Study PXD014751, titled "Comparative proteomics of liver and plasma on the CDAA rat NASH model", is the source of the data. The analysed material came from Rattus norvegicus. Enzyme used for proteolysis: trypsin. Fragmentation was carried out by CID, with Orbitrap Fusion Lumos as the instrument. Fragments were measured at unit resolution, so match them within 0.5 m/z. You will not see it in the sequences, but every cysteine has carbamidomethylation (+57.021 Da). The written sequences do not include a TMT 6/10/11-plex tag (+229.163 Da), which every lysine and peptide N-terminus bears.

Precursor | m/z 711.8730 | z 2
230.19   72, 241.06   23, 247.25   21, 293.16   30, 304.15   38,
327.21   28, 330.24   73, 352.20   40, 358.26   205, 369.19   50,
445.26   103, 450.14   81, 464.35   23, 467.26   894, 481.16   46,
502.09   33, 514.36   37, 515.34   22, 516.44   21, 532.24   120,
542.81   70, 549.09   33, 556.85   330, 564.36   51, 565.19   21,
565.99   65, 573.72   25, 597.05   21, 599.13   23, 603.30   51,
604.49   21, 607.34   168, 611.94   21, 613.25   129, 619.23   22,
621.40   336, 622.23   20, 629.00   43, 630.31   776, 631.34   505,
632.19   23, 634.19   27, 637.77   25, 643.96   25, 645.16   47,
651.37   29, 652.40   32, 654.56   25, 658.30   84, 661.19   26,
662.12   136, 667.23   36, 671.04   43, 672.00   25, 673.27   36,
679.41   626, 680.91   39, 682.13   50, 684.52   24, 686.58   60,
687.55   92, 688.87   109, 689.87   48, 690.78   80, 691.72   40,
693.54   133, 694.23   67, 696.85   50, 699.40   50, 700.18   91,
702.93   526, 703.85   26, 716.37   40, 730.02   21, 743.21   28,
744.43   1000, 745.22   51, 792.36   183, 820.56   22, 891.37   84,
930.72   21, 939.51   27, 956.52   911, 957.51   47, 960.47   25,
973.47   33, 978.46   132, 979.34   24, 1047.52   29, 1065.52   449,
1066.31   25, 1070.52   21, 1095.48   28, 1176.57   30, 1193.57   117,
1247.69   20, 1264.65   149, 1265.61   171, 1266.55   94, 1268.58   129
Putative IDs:
1) QSSVIPDREY, confident, 99%
Modified residues: only the fixed ones
Calculated monoisotopic mass: 1421.7353 Da
Bonds covered: 8 of 9
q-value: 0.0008
Source protein: Pyridoxine-5'-phosphate oxidase (Pnpo, O88794)
Residues: 174-183
Organism: Rattus norvegicus
Peptide ends: one end was not made by the enzyme
Order not fixed by the main ion series: P6-D7
Peak annotations: 293.16 (y2-H2O); 330.24 (a1); 358.26 (b1); 445.26 (b2); 450.14 (y3-NH3); 467.26 (y3); 514.36 (b3-H2O); 532.24 (b3); 556.85 (b8++); 603.30 (a4); 613.25 (b4-H2O); 621.40 (b9++); 661.19 (y5-H2O); 679.41 (y5); 702.93 (precursor-H2O++); 744.43 (b5); 792.36 (y6); 891.37 (y7); 939.51 (b7-NH3); 956.52 (b7); 957.51 (b7 13C); 960.47 (y8-H2O); 978.46 (y8); 979.34 (y8 13C); 1047.52 (y9-H2O); 1065.52 (y9)